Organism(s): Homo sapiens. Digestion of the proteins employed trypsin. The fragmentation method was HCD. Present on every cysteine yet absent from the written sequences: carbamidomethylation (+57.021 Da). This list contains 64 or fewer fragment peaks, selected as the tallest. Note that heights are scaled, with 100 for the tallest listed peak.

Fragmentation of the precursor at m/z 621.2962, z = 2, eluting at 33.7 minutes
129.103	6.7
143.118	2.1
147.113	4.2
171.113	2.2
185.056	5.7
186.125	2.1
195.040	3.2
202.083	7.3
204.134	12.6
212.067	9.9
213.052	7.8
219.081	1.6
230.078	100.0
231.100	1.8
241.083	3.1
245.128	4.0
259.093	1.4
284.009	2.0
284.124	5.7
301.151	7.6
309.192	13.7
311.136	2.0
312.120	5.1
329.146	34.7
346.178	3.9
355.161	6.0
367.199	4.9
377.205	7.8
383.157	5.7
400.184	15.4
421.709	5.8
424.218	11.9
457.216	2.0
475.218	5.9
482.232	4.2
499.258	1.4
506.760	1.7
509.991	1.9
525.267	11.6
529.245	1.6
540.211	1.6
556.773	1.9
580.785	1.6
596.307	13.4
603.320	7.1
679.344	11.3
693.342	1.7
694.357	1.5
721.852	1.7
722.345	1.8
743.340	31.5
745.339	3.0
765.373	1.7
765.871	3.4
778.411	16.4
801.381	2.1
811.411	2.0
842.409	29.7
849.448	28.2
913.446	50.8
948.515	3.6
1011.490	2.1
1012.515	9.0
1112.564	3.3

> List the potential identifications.
DNVAVM[Oxidation]ATGYGK (99%)

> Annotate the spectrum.
129.103: y1-H2O
143.118: internal-VA-CO
147.113: y1
171.113: internal-VA
186.125: y2-H2O
202.083: a2
204.134: y2
212.067: b2-H2O
213.052: b2-NH3
219.081: internal-M[Oxidation]A
230.078: b2
301.151: a3
311.136: b3-H2O
312.120: b3-NH3
329.146: b3
367.199: y3
383.157: b4-NH3
400.184: b4
421.709: y8(2+)
424.218: y4
506.760: y10(2+)
525.267: y5
596.307: y6
679.344: y7-CH4SO
743.340: y7
778.411: y8-CH4SO
842.409: y8
849.448: y9-CH4SO
913.446: y9
948.515: y10-CH4SO
1012.515: y10

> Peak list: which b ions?
b2, b3 and b4.

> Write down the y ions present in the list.
y1, y2, y3, y4, y5, y6, y7, y8, y9 and y10.